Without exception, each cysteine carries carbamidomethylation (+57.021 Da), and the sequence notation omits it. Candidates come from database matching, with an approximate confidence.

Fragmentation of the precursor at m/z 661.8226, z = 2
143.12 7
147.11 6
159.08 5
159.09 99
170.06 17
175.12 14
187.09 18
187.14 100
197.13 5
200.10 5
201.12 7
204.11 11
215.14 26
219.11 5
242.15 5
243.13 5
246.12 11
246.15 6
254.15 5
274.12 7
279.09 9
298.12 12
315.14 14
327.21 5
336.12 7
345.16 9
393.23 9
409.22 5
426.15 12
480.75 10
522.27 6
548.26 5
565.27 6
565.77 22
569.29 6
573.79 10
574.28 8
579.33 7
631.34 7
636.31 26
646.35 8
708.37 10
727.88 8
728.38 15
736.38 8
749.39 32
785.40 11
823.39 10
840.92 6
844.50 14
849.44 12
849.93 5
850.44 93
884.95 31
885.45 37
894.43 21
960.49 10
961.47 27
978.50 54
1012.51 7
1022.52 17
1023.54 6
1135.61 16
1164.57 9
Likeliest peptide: SAWQTLNEFAR
Conf.: 99%
Other possibilities: nothing close
Monoisotopic mass: 1321.6415 Da | Mass error: -8.2 ppm | Measured neutral mass: 1321.631 Da
Explained peaks:
| m/z | ion |
|---|---|
| 159.08 | b2 |
| 159.09 | imm W |
| 175.12 | y1 |
| 219.11 | int(FA) |
| 246.15 | y2 |
| 345.16 | b3 |
| 393.23 | y3 |
| 480.75 | y8-H2O^2+ |
| 522.27 | y4 |
| 573.79 | y9-H2O^2+ |
| 574.28 | y9-NH3^2+ |
| 636.31 | y5 |
| 749.39 | y6 |
| 850.44 | y7 |
| 960.49 | y8-H2O |
| 961.47 | y8-NH3 |
| 978.50 | y8 |
| 1164.57 | y9 |
Likely interfering peptide: TIAQDYGVLKADEGISFR (3+, m/z 661.68): b2 215.14, y3 409.22, y5 579.33, y6 708.37, y8 894.43, y10 1135.61

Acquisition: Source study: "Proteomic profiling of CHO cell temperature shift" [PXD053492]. The origin of the sample is Cricetulus griseus. The proteins had been digested by trypsin. Spectra from Orbitrap Eclipse, fragmentation method HCD.